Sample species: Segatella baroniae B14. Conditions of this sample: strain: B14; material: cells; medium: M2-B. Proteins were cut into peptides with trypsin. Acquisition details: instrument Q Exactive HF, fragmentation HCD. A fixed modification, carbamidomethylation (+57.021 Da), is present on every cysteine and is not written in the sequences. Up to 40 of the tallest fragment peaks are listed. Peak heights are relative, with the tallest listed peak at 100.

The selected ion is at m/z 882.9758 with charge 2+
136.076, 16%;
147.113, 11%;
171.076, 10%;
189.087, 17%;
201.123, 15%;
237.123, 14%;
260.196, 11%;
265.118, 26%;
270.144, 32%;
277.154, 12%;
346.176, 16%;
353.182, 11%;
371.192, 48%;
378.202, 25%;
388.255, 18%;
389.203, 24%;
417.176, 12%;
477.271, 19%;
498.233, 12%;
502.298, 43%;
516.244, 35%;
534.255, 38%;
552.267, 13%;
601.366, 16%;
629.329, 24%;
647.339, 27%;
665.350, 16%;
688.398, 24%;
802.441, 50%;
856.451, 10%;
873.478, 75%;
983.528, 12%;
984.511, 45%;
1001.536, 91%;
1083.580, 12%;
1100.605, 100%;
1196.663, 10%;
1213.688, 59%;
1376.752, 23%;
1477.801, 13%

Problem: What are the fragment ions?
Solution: 147.113 is y1+, 260.196 is y2+, 388.255 is y4+, 502.298 is y5+, 601.366 is y6+, 688.398 is y7+, 802.441 is y8+, 873.478 is y9+, 1001.536 is y10+, 1100.605 is y11+, 1213.688 is y12+, 1376.752 is y13+, 1477.801 is y14+, 189.087 is b2+, 389.203 is b4+, 552.267 is b5+, 665.350 is b6+, 856.451 is y9-NH3+, 983.528 is y10-H2O+, 984.511 is y10-NH3+, 1083.580 is y11-NH3+, 1196.663 is y12-NH3+, 171.076 is b2-H2O+, 270.144 is b3-H2O+, 371.192 is b4-H2O+, 534.255 is b5-H2O+, 647.339 is b6-H2O+, 201.123 is TV internal, 237.123 is TY-CO internal, 265.118 is TY internal, 277.154 is YL internal, 378.202 is TYL internal, 477.271 is VTYL internal, 136.076 is imm(Y)

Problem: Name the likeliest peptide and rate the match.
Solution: STVTYLVQANSVNGAIK
Confidence: 99%